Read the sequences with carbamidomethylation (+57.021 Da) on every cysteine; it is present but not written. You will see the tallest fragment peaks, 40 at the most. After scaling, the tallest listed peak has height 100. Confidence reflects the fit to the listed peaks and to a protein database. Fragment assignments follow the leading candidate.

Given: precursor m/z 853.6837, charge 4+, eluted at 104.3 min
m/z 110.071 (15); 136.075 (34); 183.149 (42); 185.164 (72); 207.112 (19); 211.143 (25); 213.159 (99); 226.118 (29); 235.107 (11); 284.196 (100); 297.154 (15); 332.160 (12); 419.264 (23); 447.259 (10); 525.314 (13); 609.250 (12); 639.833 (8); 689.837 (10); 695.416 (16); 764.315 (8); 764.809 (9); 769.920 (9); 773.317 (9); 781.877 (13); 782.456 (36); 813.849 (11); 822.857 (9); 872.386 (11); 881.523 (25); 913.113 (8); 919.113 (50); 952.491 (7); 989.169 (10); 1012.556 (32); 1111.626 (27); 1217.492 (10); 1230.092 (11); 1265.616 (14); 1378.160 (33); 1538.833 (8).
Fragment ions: 110.071 = imm(H); 136.075 = imm(Y); 183.149 = internal PL-CO; 185.164 = a2+; 207.112 = internal AY-CO; 211.143 = internal PL; 213.159 = b2+; 226.118 = internal PQ; 235.107 = internal AY; 284.196 = b3+; 297.154 = internal PQA; 332.160 = internal AYP; 419.264 = a4+; 447.259 = b4+; 525.314 = y4+; 695.416 = y6+; 769.920 = y15++; 782.456 = y7+; 881.523 = y8+; 919.113 = y27+++; 952.491 = y19++; 989.169 = y29+++; 1012.556 = y9+; 1111.626 = y10+; 1230.092 = y24++; 1265.616 = y25++; 1378.160 = y27++; 1538.833 = y15+
Top hit: LVAYPLPQASSSYMHGGNPSGSVVMVSGLHQLK
Certainty: 0.90
Elemental formula: C151H239N41O45S2
Theoretical neutral mass: 3410.7115 Da
Error: -1.7 ppm
Cleavages seen: 14 of 32
Source protein: Heterogeneous nuclear ribonucleoprotein L-like (HNRNPLL, Q8WVV9)
Observed mass: 3410.706 Da
Order not fixed by the main ion series: L1-V2, P5-L6, P7-Q8, S10-M14, H15-N18, P19-V23, G28-L29, H30-K33

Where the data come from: Origin (species): Homo sapiens. Recorded for this sample: material: cultured cells; method: SILAC triplex (light, medium, heavy), Q Exactive HCD DDA; mixed cell types: embryonic stem cells, embryonic stem cell-derived MSC, bone marrow-derived MSC; extract: chromatin-bound protein fraction; fraction: 12. Spectra were acquired by HCD fragmentation.